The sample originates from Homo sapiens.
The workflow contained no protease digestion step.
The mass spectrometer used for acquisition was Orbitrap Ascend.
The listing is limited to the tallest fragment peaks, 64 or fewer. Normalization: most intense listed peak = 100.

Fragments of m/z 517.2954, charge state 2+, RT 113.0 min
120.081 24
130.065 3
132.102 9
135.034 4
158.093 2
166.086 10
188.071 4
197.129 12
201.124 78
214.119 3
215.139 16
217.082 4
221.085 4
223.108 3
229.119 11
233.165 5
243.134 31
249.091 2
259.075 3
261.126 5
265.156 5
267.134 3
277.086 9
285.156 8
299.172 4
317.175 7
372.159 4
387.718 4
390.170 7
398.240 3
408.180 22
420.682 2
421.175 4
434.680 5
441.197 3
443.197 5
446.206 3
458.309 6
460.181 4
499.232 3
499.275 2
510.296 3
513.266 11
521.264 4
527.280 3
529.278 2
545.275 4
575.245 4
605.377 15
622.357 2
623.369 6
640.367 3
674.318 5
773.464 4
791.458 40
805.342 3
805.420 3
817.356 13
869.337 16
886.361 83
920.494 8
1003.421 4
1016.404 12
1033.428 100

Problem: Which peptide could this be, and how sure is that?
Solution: IEWFVARL
Certainty: high

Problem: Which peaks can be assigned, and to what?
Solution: 120.081 immonium F | 132.102 y1 | 215.139 a2 | 243.134 b2 | 387.718 y6-NH3^2 | 458.309 y4 | 605.377 y5 | 791.458 y6 | 920.494 y7

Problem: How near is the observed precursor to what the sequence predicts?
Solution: The theoretical m/z is 517.2951, which gives an error of +0.6 ppm.